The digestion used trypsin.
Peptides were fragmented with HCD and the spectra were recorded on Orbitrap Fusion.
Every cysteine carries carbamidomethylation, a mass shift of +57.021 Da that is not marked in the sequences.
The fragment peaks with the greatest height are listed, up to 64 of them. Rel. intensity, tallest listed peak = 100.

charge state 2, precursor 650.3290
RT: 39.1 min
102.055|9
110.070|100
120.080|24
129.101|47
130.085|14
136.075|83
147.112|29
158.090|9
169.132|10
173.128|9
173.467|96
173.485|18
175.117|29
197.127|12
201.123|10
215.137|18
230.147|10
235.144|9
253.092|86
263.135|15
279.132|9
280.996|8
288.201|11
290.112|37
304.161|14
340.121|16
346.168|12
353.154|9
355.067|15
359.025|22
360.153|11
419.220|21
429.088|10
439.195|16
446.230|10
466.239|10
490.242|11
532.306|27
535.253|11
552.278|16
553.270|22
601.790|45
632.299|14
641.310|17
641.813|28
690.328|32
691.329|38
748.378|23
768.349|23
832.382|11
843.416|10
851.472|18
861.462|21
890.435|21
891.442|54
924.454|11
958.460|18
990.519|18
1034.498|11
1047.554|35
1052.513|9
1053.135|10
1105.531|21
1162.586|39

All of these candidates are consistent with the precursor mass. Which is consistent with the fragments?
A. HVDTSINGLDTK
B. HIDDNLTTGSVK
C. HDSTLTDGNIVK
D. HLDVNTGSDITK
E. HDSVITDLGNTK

Choice E, HDSVITDLGNTK. The counts of b and y ions that match are 3 for A, 2 for B, 5 for C, 3 for D and 12 for E.

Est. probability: 99%
Interpreted peaks:
- 147.11: y1
- 419.22: y4
- 532.31: y5
- 748.38: y7
- 861.46: y8
- 1047.55: y10
- 1162.59: y11
- 253.09: b2
- 340.12: b3
- 439.20: b4
- 552.28: b5
- 768.35: b7
- 129.10: y1-H2O
- 130.09: y1-NH3
- 230.15: y2-H2O
- 1034.50: b10-H2O
- 641.31: prec-H2O++
- 641.81: prec-NH3++
- 110.07: imm(H)